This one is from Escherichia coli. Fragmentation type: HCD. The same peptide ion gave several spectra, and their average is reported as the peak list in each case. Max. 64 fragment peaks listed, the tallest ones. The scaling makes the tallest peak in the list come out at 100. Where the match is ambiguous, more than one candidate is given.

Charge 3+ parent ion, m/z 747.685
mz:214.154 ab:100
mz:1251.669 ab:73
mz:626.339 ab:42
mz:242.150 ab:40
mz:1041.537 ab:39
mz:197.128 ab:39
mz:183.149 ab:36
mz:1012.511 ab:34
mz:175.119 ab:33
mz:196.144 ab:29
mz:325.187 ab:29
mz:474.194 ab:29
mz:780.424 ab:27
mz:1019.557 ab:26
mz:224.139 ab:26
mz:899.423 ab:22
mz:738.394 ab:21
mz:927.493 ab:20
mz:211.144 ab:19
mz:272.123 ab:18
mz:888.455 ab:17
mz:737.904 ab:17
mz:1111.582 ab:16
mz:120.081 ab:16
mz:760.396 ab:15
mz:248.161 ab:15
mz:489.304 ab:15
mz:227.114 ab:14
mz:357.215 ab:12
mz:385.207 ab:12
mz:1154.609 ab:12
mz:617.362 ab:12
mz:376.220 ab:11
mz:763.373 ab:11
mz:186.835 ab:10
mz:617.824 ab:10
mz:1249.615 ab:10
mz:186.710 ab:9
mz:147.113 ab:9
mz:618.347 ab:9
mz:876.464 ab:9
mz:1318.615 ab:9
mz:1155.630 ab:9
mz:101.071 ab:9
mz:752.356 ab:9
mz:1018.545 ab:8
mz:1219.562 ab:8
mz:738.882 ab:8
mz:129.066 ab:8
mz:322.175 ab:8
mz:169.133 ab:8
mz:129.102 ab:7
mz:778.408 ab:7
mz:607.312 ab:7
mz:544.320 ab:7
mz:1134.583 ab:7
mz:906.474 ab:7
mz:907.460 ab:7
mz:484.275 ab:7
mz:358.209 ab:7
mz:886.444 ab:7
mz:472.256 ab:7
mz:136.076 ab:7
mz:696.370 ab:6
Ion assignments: y1 175.119, y5 544.320, y7 760.396, y8 888.455, y15++ 899.423, immonium Q 101.071, immonium F 120.081, immonium Y 136.076
Assignment: SGLN[Deamidated]AENYENFIQTDAAINR, 0.30 or SGLNAENYEN[Deamidated]FIQTDAAINR, 0.30 or SGLNAEN[Deamidated]YENFIQTDAAINR, 0.25
These differ only in where the modification sits.
From protein: Periplasmic serine endoprotease DegP (degP, P0C0V0)
Location: 214-233